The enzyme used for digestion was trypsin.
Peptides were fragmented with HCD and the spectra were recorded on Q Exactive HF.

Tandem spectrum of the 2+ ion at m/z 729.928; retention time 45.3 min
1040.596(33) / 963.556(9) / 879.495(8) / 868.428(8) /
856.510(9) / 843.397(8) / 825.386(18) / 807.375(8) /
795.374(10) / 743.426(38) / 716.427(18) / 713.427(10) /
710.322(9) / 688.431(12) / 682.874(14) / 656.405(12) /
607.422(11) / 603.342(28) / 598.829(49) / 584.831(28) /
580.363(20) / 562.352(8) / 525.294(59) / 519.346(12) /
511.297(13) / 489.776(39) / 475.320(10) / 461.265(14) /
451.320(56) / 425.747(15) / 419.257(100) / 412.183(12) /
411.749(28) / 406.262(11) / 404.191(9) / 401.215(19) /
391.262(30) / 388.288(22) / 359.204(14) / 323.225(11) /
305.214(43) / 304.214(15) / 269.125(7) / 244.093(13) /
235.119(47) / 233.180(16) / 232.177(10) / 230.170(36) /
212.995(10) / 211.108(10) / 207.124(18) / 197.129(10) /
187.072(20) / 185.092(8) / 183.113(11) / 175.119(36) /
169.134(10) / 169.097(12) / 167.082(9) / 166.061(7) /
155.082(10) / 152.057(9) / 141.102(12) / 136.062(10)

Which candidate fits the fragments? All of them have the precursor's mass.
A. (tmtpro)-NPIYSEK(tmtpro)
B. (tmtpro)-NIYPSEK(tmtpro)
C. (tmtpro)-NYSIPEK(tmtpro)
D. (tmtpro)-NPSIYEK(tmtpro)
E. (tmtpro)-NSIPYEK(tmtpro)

D, which is (tmtpro)-NPSIYEK(tmtpro).

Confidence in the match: firm, 98%
Assigned peaks: y1 = 451.320, y2 = 580.363, y3 = 743.426, y4 = 856.510, y6 = 1040.596, b1 = 419.257, b3 = 603.342, b4 = 716.427, b5 = 879.495, y2-H2O = 562.352, a1 = 391.262, a4 = 688.431, tag ion = 305.214